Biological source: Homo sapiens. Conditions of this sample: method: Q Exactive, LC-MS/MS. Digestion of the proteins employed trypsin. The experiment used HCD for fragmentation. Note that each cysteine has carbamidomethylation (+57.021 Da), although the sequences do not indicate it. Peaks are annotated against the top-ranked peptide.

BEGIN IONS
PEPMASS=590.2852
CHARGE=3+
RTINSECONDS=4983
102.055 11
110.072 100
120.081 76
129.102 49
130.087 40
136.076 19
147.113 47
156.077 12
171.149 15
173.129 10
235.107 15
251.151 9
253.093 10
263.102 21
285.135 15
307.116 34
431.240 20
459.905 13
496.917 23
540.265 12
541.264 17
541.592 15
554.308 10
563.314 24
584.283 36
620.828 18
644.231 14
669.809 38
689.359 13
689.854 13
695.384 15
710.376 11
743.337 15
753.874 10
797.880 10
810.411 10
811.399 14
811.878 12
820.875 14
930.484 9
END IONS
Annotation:
m/z 147.113: y1 +K
m/z 431.240: y3 +FH
m/z 563.314: y10^2
m/z 620.828: y11^2 +D
m/z 689.359: y12^2 +H
m/z 459.905: y12^3
m/z 753.874: y13^2 +E
m/z 811.399: y14^2 +D
m/z 541.264: y14^3
m/z 263.102: b2 +FD
m/z 644.231: b5 +EHD
m/z 669.809: b12^2
m/z 743.337: b13^2 +F
m/z 811.878: b14^2 +H
m/z 129.102: y1-H2O
m/z 130.087: y1-NH3
m/z 554.308: y10-H2O^2
m/z 235.107: a2
m/z 584.283: precursor-H2O^3
m/z 253.093: int HD
m/z 285.135: int FH
m/z 102.055: E immonium
m/z 110.072: H immonium
m/z 120.081: F immonium
Top hit: FDEHDGPVRGIDFHK, probability 0.99
Theoretical neutral mass: 1767.8329 Da; Error: +0.5 ppm; Intensity explained: 73%; From protein: Coatomer subunit alpha (COPA, P53621); Residues: 47-61; Species: Homo sapiens; Stretches of unproven order: G6-D12